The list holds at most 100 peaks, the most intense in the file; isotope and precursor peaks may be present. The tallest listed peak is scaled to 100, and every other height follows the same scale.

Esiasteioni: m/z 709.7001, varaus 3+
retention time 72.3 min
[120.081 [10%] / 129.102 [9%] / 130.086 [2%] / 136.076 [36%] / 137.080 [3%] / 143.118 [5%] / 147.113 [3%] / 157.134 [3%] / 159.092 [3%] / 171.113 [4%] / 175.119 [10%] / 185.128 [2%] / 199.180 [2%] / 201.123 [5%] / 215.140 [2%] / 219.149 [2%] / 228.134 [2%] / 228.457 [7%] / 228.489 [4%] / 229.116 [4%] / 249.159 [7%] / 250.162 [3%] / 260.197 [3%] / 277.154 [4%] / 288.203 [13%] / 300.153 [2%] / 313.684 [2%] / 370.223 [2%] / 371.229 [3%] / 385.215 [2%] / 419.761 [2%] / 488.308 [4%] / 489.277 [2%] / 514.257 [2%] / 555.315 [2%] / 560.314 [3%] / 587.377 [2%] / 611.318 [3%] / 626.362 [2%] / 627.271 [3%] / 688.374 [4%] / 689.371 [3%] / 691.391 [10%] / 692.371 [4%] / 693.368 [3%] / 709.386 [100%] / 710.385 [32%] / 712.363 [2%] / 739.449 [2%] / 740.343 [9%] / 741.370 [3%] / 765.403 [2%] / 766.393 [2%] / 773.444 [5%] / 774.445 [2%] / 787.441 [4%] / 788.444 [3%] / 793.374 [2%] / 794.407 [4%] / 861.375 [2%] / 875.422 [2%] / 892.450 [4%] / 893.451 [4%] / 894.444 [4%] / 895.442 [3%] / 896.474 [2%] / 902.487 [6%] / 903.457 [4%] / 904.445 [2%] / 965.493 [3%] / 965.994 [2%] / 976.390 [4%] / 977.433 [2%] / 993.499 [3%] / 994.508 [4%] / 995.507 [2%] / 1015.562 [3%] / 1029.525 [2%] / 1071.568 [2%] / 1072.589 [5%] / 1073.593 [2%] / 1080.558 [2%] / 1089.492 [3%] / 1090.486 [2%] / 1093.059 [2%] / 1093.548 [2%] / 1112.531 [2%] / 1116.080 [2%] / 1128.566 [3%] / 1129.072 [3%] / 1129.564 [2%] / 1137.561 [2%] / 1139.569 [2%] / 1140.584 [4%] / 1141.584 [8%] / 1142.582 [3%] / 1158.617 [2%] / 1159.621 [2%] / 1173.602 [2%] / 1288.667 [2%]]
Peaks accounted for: y(1) +K at 147.113, y(2) +I at 260.197, y(4) +VE at 488.308, y(5) +V at 587.377, y(7) +DA at 773.444, y(8) +E at 902.487, y(9) +L at 1015.562, y(10) +G at 1072.589, b(7) at 793.374, b(8) +V at 892.450, b(10) +YG at 1112.531, y(1)-H2O at 129.102, y(1)-NH3 at 130.086, y(3)-H2O at 371.229, b(8)-NH3 at 875.422, int(GLE) at 300.153, imm(Y) at 136.076, imm(Y) 13C at 137.080, y(7) 13C at 774.445, y(10) 13C at 1073.593
Top candidate: LKDYESGVYGLEDAVVEIK, probability 0.99
Mods: none
Theoretical neutral mass: 2126.0783 Da
Precursor error: +0.1 ppm
Intensity explained: 20%
Backbone bonds with an ion: 10 of 18
From protein: Centrosomal protein of 290 kDa (CEP290, O15078)
Protein positions: 448-466
Protein's organism: Homo sapiens
Measured neutral mass: 2126.078 Da
Order not shown by the fragments: L1-G7, D13-A14, V16-E17

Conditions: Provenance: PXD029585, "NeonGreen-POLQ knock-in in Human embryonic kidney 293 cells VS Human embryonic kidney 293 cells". Origin (species): Homo sapiens. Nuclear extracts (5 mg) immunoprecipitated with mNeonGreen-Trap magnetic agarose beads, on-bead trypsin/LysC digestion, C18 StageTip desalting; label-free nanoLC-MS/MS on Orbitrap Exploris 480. Conditions of this sample: strain: HEK-293T; material: nuclear extract; extract: mNeonGreen-Trap immunoprecipitation. The peptides result from digestion with trypsin. Fragmentation was carried out by HCD, with Orbitrap Exploris 480 as the instrument.